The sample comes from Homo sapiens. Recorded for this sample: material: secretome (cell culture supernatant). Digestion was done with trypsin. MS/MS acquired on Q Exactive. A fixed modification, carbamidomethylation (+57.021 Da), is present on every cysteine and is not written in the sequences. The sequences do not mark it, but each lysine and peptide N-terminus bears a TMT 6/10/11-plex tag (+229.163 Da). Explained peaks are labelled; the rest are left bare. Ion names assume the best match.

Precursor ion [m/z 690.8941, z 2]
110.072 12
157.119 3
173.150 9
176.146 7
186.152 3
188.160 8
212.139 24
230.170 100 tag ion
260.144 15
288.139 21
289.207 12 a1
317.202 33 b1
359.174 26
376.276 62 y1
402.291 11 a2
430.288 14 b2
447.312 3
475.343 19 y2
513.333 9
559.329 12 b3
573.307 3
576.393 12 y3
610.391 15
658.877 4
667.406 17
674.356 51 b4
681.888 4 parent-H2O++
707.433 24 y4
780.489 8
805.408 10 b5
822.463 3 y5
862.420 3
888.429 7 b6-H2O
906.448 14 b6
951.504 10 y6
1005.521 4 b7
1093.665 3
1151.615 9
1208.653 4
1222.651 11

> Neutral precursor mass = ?
1379.774 Da [(m/z − 1.00728) × 2].

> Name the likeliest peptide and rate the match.
SIEDMTVK
Probability: 0.99

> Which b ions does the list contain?
b1, b2, b3, b4, b5, b6 and b7.

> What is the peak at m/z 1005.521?
The peak at m/z 1005.521 comes from b7, that is, the first 7 residues (SIEDMTV), charge 1+.

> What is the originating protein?
CAP-Gly domain-containing linker protein 1 (CLIP1, P30622), residues 978 to 985.